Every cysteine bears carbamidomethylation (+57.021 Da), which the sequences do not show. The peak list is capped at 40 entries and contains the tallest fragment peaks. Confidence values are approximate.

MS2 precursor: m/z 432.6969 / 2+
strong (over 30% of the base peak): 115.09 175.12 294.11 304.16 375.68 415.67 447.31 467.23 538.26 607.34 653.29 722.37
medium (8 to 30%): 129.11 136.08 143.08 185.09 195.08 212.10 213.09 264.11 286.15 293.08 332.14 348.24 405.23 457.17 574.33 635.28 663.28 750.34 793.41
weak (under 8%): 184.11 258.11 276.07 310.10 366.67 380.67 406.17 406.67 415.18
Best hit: NPDAYER
ID confidence: 99%
PTMs: none
Matched intensity: 44%
Bond coverage: 6 of 6
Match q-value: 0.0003
Source protein: Glucose-6-phosphate 1-dehydrogenase (zwf1, Q2KCB6)
Organism: Rhizobium etli
Neutral mass: 863.379 Da
Order not shown by the fragments: none
Annotation:
imm. Y	136.08
y1	175.12
a2	184.11
int(PD-CO)	185.09
b2-NH3	195.08
b2	212.10
int(PD)	213.09
y2-H2O	286.15
y2	304.16
b3-NH3	310.10
y6-H2O++	366.67
y6++	375.68
y3	467.23
y4	538.26
y5-H2O	635.28
y5	653.29
y6	750.34

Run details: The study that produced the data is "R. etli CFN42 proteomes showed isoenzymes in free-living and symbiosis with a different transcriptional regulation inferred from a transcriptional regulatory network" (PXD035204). Material from Rhizobium etli CFN 42 was analysed. Comparative proteomics of Rhizobium etli CFN42 grown free-living for 6 h in ammonium-succinate minimal medium versus bacteroids isolated from Phaseolus vulgaris nodules at 18 days post-inoculation. Protein profiles were used to identify condition-specific isoenzymes and to infer transcriptional regulatory networks for each state. The sample: strain: CFN42; material: free-living cells; setting: free-living culture; time: 6 h growth; medium: minimal medium with ammonium chloride and succinate. For digestion, trypsin was used. MS/MS on LTQ, fragmentation by HCD.